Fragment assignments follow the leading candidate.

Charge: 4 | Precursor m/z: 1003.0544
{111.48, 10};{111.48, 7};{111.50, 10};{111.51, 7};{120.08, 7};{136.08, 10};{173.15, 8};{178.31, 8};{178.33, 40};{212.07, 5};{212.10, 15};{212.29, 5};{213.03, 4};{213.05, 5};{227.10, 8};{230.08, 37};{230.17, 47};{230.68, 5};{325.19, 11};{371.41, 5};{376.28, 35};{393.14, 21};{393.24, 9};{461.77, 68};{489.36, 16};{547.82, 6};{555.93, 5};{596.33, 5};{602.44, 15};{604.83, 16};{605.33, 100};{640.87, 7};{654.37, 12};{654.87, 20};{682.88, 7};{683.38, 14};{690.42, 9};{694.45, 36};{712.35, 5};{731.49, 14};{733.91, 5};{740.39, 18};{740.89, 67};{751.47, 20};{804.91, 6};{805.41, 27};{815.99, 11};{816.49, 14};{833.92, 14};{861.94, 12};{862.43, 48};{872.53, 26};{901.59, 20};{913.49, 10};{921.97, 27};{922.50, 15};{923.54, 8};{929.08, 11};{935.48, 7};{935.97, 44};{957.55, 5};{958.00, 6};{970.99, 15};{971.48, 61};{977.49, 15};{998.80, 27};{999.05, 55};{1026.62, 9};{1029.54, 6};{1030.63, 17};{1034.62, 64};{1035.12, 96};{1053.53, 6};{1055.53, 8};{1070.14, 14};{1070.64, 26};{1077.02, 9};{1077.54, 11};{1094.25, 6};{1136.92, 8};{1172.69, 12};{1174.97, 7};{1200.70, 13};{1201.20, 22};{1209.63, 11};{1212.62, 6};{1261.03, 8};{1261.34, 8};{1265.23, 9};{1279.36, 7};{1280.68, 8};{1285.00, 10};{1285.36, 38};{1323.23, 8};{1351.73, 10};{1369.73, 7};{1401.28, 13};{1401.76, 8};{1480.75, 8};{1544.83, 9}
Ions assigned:
- 376.28: y_1
- 489.36: y_2
- 602.44: y_3
- 731.49: y_4
- 901.59: y_6
- 1030.63: y_7
- 694.45: y_8++
- 751.47: y_9++
- 815.99: y_10++
- 872.53: y_11++
- 929.08: y_12++
- 1034.62: y_14++
- 1070.14: y_15++
- 1200.70: y_18++
- 1265.23: y_19++
- 393.24: b_1
- 461.77: b_4++
- 547.82: b_6++
- 605.33: b_7++
- 654.87: b_8++
- 683.38: b_9++
- 1480.75: b_10
- 740.89: b_10++
- 805.41: b_11++
- 833.92: b_12++
- 862.43: b_13++
- 935.97: b_14++
- 971.48: b_15++
- 1077.02: b_17++
- 596.33: b_7-H2O++
- 998.80: precursor-NH3++++
- 212.10: int. PN
- 325.19: int. PNI
- 120.08: Imm-F
- 136.08: Imm-Y
- 230.17: intact tag
- 999.05: precursor-NH3++++ M+1
- 1035.12: y_14++ M+1
- 1070.64: y_15++ M+1
- 1201.20: y_18++ M+1
Rank 1: [TMT6plex]-YGK[TMT6plex]DATN[Deamidated]VGDEGGFAPNILENK[TMT6plex]EGLELLK[TMT6plex], probability 95%
Modified residues: a TMT 6/10/11-plex tag on the N-terminus, a TMT 6/10/11-plex tag on K3, deamidation on N7, a TMT 6/10/11-plex tag on K22 and a TMT 6/10/11-plex tag on K29
Precursor mass error: +0.4 ppm
Matched intensity: 64%
Bonds covered: 23 of 28
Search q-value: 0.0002
Protein: Alpha-enolase (ENO1, P06733)
Measured neutral mass: 4008.188 Da

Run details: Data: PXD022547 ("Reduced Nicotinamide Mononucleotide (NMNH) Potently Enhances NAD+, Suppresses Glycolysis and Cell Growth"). The sample was prepared from Homo sapiens. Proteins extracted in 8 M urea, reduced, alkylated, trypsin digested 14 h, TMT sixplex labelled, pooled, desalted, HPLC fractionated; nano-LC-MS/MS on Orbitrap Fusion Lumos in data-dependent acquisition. Conditions of this sample: material: cultured cells. Cleaved with trypsin. Fragmentation was carried out by HCD, with Orbitrap Fusion Lumos as the instrument.